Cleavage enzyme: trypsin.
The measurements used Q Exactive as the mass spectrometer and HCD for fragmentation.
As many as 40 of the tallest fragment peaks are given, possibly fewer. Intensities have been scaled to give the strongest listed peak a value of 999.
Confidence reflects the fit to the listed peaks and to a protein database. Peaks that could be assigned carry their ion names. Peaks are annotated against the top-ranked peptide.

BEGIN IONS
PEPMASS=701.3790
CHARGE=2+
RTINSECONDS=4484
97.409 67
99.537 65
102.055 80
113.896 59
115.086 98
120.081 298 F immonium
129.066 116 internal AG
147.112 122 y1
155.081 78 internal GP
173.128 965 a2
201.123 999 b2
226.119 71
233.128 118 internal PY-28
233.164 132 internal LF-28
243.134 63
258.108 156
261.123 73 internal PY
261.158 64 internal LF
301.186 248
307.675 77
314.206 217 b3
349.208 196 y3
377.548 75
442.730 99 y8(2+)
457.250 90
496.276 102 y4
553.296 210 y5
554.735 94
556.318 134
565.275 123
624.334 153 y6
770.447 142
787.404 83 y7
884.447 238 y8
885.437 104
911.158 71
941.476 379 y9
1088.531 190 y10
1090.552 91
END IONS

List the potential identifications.
SLLFGPYAGFTTK
Estimated probability: 90%

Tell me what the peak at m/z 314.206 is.
Peak at m/z 314.206, assigned b3: the first 3 residues (SLL), charge 1+.

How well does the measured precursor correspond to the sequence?
Against the calculated m/z of 701.3743, the error is +6.7 ppm.

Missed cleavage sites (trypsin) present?
No missed cleavages.